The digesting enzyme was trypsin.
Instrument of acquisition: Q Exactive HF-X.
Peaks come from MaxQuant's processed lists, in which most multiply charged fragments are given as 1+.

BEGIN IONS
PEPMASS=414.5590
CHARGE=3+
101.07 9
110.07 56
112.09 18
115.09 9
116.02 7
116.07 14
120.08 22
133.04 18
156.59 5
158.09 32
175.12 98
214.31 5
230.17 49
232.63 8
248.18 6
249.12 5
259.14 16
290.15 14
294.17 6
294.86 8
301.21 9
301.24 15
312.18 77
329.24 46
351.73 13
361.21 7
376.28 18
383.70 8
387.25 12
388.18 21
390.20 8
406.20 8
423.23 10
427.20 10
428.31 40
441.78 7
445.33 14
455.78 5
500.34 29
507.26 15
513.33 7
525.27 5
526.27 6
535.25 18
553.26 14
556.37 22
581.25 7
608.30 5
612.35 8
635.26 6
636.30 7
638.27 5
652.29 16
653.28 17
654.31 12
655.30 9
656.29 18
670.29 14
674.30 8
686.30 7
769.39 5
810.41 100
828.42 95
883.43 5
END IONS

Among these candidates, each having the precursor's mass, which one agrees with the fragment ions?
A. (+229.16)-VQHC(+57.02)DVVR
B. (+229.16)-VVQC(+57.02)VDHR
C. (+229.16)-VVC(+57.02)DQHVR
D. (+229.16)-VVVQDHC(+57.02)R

B, namely (+229.16)-VVQC(+57.02)VDHR. The b and y ion matches total 2 for A, 9 for B, 3 for C and 3 for D.

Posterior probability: 99%
Assignments: y1 175.12, y2 312.18, y2 2+ 156.59, y3 427.20, y4 526.27, y5 686.30, b1 329.24, b2 428.31, b3 556.37, y1-NH3 158.09, y2-H2O 294.17, b7-H2O 2+ 525.27, a1 301.24, Q immonium 101.07, H immonium 110.07, R-NH3 immonium 112.09, C(cam) immonium 133.04, cleaved tag 230.17